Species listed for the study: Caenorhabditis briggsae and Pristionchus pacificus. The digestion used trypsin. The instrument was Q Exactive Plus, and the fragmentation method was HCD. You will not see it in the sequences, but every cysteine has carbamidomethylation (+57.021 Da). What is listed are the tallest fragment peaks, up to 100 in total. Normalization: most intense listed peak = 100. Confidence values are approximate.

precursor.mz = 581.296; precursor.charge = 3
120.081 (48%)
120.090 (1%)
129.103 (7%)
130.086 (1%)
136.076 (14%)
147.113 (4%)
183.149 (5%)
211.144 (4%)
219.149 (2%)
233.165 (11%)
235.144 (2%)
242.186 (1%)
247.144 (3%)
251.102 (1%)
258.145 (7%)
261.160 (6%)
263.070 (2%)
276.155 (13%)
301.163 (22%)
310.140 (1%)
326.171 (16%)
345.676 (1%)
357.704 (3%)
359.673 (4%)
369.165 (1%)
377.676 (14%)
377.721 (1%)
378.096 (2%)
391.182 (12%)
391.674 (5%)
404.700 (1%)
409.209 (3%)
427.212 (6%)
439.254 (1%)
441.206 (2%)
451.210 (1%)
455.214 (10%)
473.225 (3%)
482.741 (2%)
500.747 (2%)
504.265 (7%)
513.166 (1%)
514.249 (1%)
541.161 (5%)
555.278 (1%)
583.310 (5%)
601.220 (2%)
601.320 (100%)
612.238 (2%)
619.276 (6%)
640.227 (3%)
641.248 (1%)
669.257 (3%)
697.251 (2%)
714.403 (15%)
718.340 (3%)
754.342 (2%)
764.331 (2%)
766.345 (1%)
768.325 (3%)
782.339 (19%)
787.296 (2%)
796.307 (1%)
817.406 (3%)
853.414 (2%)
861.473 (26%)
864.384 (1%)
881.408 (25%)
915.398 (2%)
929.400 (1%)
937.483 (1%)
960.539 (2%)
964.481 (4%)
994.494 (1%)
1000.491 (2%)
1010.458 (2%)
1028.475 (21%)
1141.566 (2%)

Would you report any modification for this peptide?
Yes. Modification(s): oxidation on M4.

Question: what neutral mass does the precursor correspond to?
1740.866 Da, calculated as (m/z − 1.00728) × 3.

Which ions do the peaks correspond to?
m/z 120.08: immonium F
m/z 129.10: y1-H2O
m/z 130.09: y1-NH3
m/z 136.08: immonium Y
m/z 147.11: y1
m/z 183.15: internal LP-CO
m/z 211.14: internal LP
m/z 219.15: internal VF-CO
m/z 233.17: internal FL-CO
m/z 242.19: b2
m/z 247.14: internal VF
m/z 258.15: y2-H2O
m/z 261.16: internal FL
m/z 263.07: internal DM[+15.9949]
m/z 276.16: y2
m/z 301.16: y5++
m/z 310.14: b5++
m/z 326.17: internal PLD
m/z 357.70: y6++
m/z 378.10: internal DM[+15.9949]D
m/z 391.18: y3
m/z 391.67: b6++
m/z 439.25: internal LPLD
m/z 441.21: b7++
m/z 455.21: internal PLDE
m/z 504.27: y4
m/z 541.16: internal DM[+15.9949]DY
m/z 555.28: b5-CH4SO
m/z 583.31: y5-H2O
m/z 601.32: y5
m/z 619.28: b5
m/z 714.40: y6
m/z 718.34: b6-CH4SO
m/z 754.34: a6
m/z 764.33: b6-H2O
m/z 782.34: b6
m/z 817.41: b7-CH4SO
m/z 853.41: a7
m/z 861.47: y7
m/z 864.38: b7-NH3
m/z 881.41: b7
m/z 960.54: y8
m/z 964.48: b8-CH4SO
m/z 1010.46: b8-H2O
m/z 1028.48: b8
m/z 1141.57: b9

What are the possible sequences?
1. IKDM[+15.9949]DYVFLPLDEK | high

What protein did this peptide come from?
Uncharacterized protein (WBGene00094952, A0A2A6BJL2, Pristionchus pacificus), residues 958 to 971 (shared; other genes: 1).